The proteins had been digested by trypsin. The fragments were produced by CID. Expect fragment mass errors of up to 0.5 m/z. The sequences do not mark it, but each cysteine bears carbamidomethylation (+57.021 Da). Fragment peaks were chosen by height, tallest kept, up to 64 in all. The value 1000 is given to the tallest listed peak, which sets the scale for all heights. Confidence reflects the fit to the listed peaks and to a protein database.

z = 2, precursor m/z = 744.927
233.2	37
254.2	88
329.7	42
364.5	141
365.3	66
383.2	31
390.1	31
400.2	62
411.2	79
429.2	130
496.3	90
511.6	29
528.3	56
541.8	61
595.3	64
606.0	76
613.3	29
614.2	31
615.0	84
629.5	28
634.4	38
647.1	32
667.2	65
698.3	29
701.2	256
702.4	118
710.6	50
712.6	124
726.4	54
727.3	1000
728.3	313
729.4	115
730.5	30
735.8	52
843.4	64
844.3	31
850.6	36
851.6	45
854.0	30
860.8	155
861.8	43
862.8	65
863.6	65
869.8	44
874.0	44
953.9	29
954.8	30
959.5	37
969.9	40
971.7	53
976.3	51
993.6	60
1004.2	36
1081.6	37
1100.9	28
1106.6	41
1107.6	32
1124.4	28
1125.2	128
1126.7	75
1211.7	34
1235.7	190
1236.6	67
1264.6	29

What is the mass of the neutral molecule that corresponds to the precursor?
Using (m/z − 1.00728) × 2, the mass is 1487.839 Da.

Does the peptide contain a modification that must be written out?
Yes, it bears a heavy SILAC label on K7 and a heavy SILAC label on K12.

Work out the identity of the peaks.
| m/z | ion |
|---|---|
| 1235.7 | b10 |
| 496.3 | y4 |
| 254.2 | y2 |
| 615.0 | y10++ |
| 1236.6 | b10 13C |
| 595.3 | y5 |
| 843.4 | y7 |
| 993.6 | b8 |
| 971.7 | y8 |
| 1106.6 | b9 |
| 233.2 | a2 |
| 1081.6 | y9-H2O |
| 1211.7 | y10-NH3 |
| 1107.6 | b9 13C |
| 390.1 | b3 |
| 383.2 | y3 |
| 844.3 | y7 13C |

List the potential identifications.
1. FLEQQNK[+6.0201]VLETK[+6.0201], 99%